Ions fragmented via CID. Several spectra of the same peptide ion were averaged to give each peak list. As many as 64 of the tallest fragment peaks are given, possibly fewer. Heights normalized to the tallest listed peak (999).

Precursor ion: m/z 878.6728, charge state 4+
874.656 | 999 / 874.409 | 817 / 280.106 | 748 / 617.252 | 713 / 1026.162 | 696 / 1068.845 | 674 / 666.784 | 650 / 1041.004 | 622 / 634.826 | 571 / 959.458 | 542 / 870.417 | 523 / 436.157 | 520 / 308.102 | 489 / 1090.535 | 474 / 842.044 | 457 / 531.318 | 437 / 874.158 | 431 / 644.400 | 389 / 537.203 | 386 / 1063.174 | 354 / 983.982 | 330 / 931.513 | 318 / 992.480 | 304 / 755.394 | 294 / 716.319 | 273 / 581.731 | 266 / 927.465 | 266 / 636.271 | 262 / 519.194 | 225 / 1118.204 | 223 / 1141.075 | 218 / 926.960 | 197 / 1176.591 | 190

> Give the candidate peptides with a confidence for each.
C[+57.0215]FQTVTC[+57.0215]HQAVVNNLDDAHEQIDTAIATALR, confident

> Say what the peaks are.
| m/z | ion |
|---|---|
| 531.318 | y5 |
| 644.400 | y6 |
| 931.513 | y9 |
| 755.394 | y14²⁺ |
| 870.417 | y16²⁺ |
| 926.960 | y17²⁺ |
| 983.982 | y18²⁺ |
| 1041.004 | y19²⁺ |
| 1090.535 | y20²⁺ |
| 959.458 | y26³⁺ |
| 992.480 | y27³⁺ |
| 1026.162 | y28³⁺ |
| 1068.845 | y29³⁺ |
| 308.102 | b2 |
| 436.157 | b3 |
| 537.203 | b4 |
| 636.271 | b5 |
| 581.731 | b9²⁺ |
| 617.252 | b10²⁺ |
| 666.784 | b11²⁺ |
| 716.319 | b12²⁺ |
| 519.194 | b4-H2O |
| 280.106 | a2 |
| 874.158 | p-H2O⁴⁺ |
| 874.409 | p-NH3⁴⁺ |
| 874.656 | p-NH3⁴⁺ M+1 |
| 927.465 | y17²⁺ M+1 |

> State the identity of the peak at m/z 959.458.
At m/z 959.458: y26³⁺, corresponding to the last 26 residues (TCHQAVVNNLDDAHEQIDTAIATALR), charge 3+.

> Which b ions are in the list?
b2, b3, b4, b5, b9, b10, b11 and b12.

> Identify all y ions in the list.
y5, y6, y9, y14, y16, y17, y18, y19, y20, y26, y27, y28 and y29.